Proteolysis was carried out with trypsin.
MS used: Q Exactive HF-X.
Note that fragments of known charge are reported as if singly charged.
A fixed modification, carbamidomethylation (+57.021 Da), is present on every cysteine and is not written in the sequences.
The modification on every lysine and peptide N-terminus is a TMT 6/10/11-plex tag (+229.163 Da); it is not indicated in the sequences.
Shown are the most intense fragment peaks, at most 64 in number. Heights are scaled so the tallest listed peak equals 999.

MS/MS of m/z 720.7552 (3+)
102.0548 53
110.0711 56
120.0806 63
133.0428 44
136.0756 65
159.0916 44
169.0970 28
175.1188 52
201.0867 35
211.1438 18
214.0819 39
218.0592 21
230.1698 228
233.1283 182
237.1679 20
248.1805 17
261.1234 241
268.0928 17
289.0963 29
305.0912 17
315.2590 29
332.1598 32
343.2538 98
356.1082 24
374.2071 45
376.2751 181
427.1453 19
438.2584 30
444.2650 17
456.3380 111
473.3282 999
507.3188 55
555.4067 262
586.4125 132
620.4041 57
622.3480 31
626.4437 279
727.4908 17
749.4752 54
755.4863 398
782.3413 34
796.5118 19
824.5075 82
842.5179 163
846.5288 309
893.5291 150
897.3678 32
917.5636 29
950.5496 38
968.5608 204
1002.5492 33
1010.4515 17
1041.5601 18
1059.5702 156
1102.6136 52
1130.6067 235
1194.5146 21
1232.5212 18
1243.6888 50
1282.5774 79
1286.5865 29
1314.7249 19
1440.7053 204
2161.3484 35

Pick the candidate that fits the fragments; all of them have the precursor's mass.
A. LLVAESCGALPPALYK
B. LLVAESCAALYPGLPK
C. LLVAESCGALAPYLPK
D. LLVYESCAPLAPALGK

C, peptide LLVAESCGALAPYLPK. The matched b and y ions number 12 for A, 11 for B, 18 for C and 4 for D.

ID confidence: high
Peak assignments: {"immonium E": 102.0548, "immonium C(cam)": 133.0428, "immonium Y": 136.0756, "internal AP": 169.0970, "internal AE": 201.0867, "internal LP": 211.1438, "internal CG": 218.0592, "cleaved tag": 230.1698, "internal PY-CO": 233.1283, "y2(2+)": 237.1679, "internal PY": 261.1234, "internal CGA": 289.0963, "internal SCG": 305.0912, "a1": 315.2590, "internal APY": 332.1598, "b1": 343.2538, "internal PYL": 374.2071, "y1": 376.2751, "b2": 456.3380, "y2": 473.3282, "y7-NH3(2+)": 507.3188, "b3": 555.4067, "y3": 586.4125, "b4": 626.4437, "a5": 727.4908, "y4": 749.4752, "b5": 755.4863, "b6-H2O": 824.5075, "b6": 842.5179, "y5": 846.5288, "y6": 917.5636, "b7": 1002.5492, "b8-H2O": 1041.5601, "b8": 1059.5702, "a9": 1102.6136, "b9": 1130.6067, "b10": 1243.6888, "b11": 1314.7249}